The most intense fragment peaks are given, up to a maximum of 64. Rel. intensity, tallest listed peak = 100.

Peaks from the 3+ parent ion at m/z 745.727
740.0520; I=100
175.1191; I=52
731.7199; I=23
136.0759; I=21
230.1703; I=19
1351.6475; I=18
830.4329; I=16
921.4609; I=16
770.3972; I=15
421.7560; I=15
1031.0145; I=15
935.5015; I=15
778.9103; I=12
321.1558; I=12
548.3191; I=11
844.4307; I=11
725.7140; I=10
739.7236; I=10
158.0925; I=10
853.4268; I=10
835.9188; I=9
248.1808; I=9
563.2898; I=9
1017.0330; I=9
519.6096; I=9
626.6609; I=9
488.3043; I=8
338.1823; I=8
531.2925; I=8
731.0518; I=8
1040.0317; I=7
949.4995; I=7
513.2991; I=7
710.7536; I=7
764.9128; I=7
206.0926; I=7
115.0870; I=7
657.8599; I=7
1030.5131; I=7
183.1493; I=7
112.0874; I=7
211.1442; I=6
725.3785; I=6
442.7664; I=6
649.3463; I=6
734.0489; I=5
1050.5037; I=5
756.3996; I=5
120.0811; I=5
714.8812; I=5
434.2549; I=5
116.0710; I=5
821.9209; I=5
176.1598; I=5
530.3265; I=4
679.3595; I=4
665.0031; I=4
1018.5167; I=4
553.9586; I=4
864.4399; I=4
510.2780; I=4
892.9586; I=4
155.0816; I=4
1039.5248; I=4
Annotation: 175.1191 (y1), 338.1823 (y2), 548.3191 (y4), 679.3595 (y5), 864.4399 (y7), 921.4609 (y8), 1050.5037 (y9), 1351.6475 (y12), 853.4268 (y15++), 530.3265 (b3), 442.7664 (b6++), 657.8599 (b10++), 714.8812 (b12++), 778.9103 (b13++), 844.4307 (b14++), 892.9586 (b15++), 949.4995 (b16++), 158.0925 (y1-NH3), 321.1558 (y2-NH3), 531.2925 (y4-NH3), 513.2991 (b3-NH3), 434.2549 (b6-NH3++), 649.3463 (b10-NH3++), 770.3972 (b13-NH3++), 835.9188 (b14-NH3++), 739.7236 (parent-H2O+++), 740.0520 (parent-NH3+++), 155.0816 (internal PG), 183.1493 (internal PL-CO), 211.1442 (internal PL), 112.0874 (imm(R-NH3)), 120.0811 (imm(F)), 136.0759 (imm(Y)), 230.1703 (intact tag)
Interpretation: (tmt)-SGRPTRPGFEGGQMPLYR
Confidence: 0.99
PTMs: a TMT 6/10/11-plex tag on the N-terminus
Elemental formula: C95[13C]4H156N29[15N]O27S
Calculated monoisotopic mass: 2234.1581 Da
Share of listed intensity explained: 64%
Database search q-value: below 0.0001
Source protein: Large ribosomal subunit protein uL15 (rplO, P31160)
Residues: 42-59
Protein's organism: Synechococcus elongatus

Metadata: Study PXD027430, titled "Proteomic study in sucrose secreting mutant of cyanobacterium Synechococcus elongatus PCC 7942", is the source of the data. Organism: Synechococcus elongatus PCC 7942 = FACHB-805. Proteomic analysis of a Synechococcus elongatus PCC 7942 strain engineered for inducible sucrose secretion, to see how sucrose export changes the proteome. Samples were TMT-labelled and pooled, so the single run holds several conditions mixed together. Recorded for this sample: strain: PCC 7942. The proteins underwent trypsin digestion. Analysis was carried out on Q Exactive HF.